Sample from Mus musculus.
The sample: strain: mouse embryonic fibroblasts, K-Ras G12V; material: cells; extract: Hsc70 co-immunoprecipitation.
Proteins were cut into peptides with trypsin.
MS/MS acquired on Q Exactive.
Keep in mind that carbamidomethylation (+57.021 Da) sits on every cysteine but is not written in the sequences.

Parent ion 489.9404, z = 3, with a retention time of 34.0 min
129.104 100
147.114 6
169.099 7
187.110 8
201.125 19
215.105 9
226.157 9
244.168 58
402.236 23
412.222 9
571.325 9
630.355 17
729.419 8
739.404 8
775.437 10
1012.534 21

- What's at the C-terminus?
  K, that is, lysine.

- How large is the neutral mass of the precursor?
  It is 1466.799 Da, since (m/z − 1.00728) × 3 gives that value.

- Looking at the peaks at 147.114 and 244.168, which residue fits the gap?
  The interval measures 97.054 and matches proline (P), residue mass 97.053.

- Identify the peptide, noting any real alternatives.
  VDLKGPEVDISAPK, 99%

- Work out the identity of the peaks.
  129.104 -> y1-H2O, 147.114 -> y1, 169.099 -> int. AP, 187.110 -> a2, 201.125 -> int. IS, 215.105 -> b2, 226.157 -> y2-H2O, 244.168 -> y2, 402.236 -> y4, 412.222 -> int. KGPE, 630.355 -> y6, 729.419 -> y7, 739.404 -> b7, 1012.534 -> y10

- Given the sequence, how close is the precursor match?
  The theoretical value, m/z 489.9400, yields a relative error of +0.9 ppm.